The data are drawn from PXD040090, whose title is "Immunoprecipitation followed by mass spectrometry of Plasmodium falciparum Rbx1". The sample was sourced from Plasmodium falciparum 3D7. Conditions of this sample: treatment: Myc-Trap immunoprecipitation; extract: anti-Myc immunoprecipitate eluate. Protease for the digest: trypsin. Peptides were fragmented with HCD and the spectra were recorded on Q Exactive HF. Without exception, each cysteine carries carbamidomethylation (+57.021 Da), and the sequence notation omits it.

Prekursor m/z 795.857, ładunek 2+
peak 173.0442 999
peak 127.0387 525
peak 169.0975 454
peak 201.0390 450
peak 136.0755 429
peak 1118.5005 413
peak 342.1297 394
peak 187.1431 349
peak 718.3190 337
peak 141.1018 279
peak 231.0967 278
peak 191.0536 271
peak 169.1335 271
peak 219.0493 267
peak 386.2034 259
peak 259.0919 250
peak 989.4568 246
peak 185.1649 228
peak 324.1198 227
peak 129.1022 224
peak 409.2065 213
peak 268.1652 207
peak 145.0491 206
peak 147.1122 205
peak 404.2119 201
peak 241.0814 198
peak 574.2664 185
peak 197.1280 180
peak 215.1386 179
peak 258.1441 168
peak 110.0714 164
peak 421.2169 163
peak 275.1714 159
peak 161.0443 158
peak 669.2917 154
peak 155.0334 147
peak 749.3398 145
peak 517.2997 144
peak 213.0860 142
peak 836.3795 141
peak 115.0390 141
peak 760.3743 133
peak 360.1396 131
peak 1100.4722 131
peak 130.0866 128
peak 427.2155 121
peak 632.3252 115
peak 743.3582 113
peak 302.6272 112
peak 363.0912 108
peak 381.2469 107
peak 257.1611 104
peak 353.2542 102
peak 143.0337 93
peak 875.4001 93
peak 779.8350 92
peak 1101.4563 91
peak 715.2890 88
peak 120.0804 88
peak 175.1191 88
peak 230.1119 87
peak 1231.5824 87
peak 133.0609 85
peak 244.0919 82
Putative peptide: EETIENDQDIEQK (confidence 0.99)
Mods: none
Formula: C64H103N17O30
Cleavages seen: 11 of 12
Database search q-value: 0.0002
Protein match: GTPase-activating protein, putative (PF3D7_1405100, Q8IM43)
Residues: 682-694
Species: Plasmodium falciparum
Matched peaks:
peak 173.0442 999 ?
peak 127.0387 525 ?
peak 169.0975 454 ?
peak 201.0390 450 ?
peak 136.0755 429 ?
peak 1118.5005 413 y9
peak 342.1297 394 b3-H2O
peak 187.1431 349 ?
peak 718.3190 337 ?
peak 141.1018 279 ?
peak 231.0967 278 a2
peak 191.0536 271 ?
peak 169.1335 271 ?
peak 219.0493 267 ?
peak 386.2034 259 y3-H2O
peak 259.0919 250 b2
peak 989.4568 246 y8
peak 185.1649 228 ?
peak 324.1198 227 ?
peak 129.1022 224 y1-H2O
peak 409.2065 213 ?
peak 268.1652 207 ?
peak 145.0491 206 ?
peak 147.1122 205 y1
peak 404.2119 201 y3
peak 241.0814 198 b2-H2O
peak 574.2664 185 ?
peak 197.1280 180 ?
peak 215.1386 179 ?
peak 258.1441 168 y2-NH3
peak 110.0714 164 ?
peak 421.2169 163 ?
peak 275.1714 159 y2
peak 161.0443 158 ?
peak 669.2917 154 ?
peak 155.0334 147 ?
peak 749.3398 145 ?
peak 517.2997 144 y4
peak 213.0860 142 ?
peak 836.3795 141 ?
peak 115.0390 141 ?
peak 760.3743 133 y6
peak 360.1396 131 b3
peak 1100.4722 131 y9-H2O
peak 130.0866 128 y1-NH3
peak 427.2155 121 ?
peak 632.3252 115 y5
peak 743.3582 113 y6-NH3
peak 302.6272 112 ?
peak 363.0912 108 ?
peak 381.2469 107 ?
peak 257.1611 104 y2-H2O
peak 353.2542 102 ?
peak 143.0337 93 ?
peak 875.4001 93 y7
peak 779.8350 92 ?
peak 1101.4563 91 y9-NH3
peak 715.2890 88 ?
peak 120.0804 88 ?
peak 175.1191 88 ?
peak 230.1119 87 ?
peak 1231.5824 87 y10
peak 133.0609 85 ?
peak 244.0919 82 ?